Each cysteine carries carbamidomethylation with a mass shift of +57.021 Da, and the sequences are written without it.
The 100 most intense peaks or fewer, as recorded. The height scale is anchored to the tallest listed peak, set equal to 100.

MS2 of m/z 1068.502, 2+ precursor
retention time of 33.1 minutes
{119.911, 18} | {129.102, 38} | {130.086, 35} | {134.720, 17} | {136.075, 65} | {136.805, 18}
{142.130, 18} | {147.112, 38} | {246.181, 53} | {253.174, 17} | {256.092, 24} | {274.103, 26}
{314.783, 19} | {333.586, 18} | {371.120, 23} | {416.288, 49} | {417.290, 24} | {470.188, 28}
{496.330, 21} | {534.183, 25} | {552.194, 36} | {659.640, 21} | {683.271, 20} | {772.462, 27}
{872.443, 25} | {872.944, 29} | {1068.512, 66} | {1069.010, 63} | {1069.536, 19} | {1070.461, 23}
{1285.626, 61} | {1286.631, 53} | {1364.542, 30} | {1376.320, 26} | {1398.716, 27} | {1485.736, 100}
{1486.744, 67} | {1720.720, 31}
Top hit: YDDGTVSITSTSDLQDGLVK with a sodium ion in place of a proton (+21.982 Da); the site is not settled
How sure: 0.40
Other possibilities: -
Measured neutral mass: 2134.989 Da
Peak labels: 147.11 [y1]; 246.18 [y2]; 416.29 [y4]; 772.46 [y7]; 1285.63 [y12]; 1398.72 [y13]; 1485.74 [y14]; 552.19 [b5]; 1364.54 [b13]; 1720.72 [b16]; 129.10 [y1-18]; 130.09 [y1-17]; 534.18 [b5-18]; 256.09 [int DGT-18]; 274.10 [int DGT]; 136.08 [immonium Y]; 417.29 [y4 M+1]; 1286.63 [y12 M+1]; 1486.74 [y14 M+1]

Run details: enzyme=trypsin. Measurements were performed with Q Exactive as the instrument.